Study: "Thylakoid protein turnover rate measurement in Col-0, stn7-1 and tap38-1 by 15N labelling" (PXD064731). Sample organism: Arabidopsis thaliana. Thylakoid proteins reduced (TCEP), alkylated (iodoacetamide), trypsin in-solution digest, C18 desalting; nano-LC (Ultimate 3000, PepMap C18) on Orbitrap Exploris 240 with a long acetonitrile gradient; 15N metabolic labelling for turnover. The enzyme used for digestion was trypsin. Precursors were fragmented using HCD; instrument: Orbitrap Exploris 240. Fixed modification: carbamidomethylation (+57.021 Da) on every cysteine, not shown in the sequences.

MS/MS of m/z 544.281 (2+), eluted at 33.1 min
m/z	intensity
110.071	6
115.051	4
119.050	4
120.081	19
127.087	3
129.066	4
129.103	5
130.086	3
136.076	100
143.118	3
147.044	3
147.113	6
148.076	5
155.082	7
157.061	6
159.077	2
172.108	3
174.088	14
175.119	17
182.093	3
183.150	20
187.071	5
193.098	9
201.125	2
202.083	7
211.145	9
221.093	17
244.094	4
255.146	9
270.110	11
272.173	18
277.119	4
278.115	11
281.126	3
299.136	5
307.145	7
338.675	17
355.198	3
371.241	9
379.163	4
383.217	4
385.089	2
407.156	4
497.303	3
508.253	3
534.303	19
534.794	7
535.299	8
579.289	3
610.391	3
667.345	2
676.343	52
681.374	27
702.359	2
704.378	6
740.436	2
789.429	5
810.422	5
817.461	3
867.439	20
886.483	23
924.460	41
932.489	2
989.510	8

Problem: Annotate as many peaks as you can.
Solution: y1 at 175.12, y4 at 508.25, y5 at 579.29, y6 at 676.34, y6^2+ at 338.68, y7 at 789.43, y8 at 886.48, b2 at 202.08, b3 at 299.14, b3-H2O at 281.13, a2 at 174.09, F immonium at 120.08

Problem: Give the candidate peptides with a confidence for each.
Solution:
  NSPLPAAFDR	99%
Apparently also in the isolation window: YGGEFYVPR/2 at m/z 544.26, with b2 at 221.09, y2 at 272.17, b3 at 278.12, y3 at 371.24, b4 at 407.16, y4 at 534.30, y5 at 681.37, y6 at 810.42, y7 at 867.44, y8 at 924.46